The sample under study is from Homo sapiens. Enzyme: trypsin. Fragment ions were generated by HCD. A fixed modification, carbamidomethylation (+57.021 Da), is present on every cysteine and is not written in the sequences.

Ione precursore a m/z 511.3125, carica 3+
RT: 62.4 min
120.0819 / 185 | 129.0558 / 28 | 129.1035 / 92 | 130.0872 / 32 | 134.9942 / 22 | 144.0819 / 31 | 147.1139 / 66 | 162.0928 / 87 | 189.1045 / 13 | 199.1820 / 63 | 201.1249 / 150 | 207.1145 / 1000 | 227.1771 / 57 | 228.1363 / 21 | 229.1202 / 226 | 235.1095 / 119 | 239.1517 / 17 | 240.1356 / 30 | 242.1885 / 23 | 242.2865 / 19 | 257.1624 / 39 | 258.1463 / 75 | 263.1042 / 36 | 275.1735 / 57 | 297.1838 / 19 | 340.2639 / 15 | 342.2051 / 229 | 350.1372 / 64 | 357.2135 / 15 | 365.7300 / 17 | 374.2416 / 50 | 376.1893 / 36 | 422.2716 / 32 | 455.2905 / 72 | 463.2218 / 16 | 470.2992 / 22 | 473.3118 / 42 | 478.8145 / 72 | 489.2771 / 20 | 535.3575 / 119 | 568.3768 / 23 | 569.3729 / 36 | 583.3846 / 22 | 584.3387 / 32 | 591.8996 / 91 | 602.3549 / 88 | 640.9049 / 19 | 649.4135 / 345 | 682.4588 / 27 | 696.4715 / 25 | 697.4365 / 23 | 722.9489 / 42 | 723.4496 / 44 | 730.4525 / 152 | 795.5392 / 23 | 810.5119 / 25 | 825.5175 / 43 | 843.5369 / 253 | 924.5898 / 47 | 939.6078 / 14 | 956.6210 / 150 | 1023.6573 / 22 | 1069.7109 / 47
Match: SFDLLILKEVVQK
Certainty: 99%
Monoisotopic mass: 1530.9021 Da
Precursor error: +8.8 ppm
Share of listed intensity explained: 88%
Backbone bonds with an ion: 12 of 12
Measured neutral mass: 1530.916 Da
Residues whose order the peaks leave open: none
What each peak is:
120.0819	Imm-F
129.1035	y(1)-H2O
130.0872	y(1)-NH3
147.1139	y(1)
199.1820	internal LL-CO
201.1249	internal DL-CO
207.1145	a(2)
227.1771	internal LL
228.1363	internal VQ
229.1202	internal DL
235.1095	b(2)
242.1885	internal LK
257.1624	y(2)-H2O
258.1463	y(2)-NH3
263.1042	internal FD
275.1735	y(2)
340.2639	internal LLI
342.2051	internal DLL
350.1372	b(3)
357.2135	y(3)-NH3
365.7300	y(6)^2
374.2416	y(3)
376.1893	internal FDL
422.2716	y(7)^2
455.2905	internal DLLI
463.2218	b(4)
470.2992	y(8)-NH3^2
473.3118	y(4)
478.8145	y(8)^2
489.2771	internal FDLL
535.3575	y(9)^2
583.3846	y(10)-NH3^2
584.3387	y(5)-H2O
591.8996	y(10)^2
602.3549	y(5)
640.9049	y(11)-NH3^2
649.4135	y(11)^2
722.9489	y(12)^2
723.4496	y(12)^2 isotope
730.4525	y(6)
843.5369	y(7)
956.6210	y(8)
1069.7109	y(9)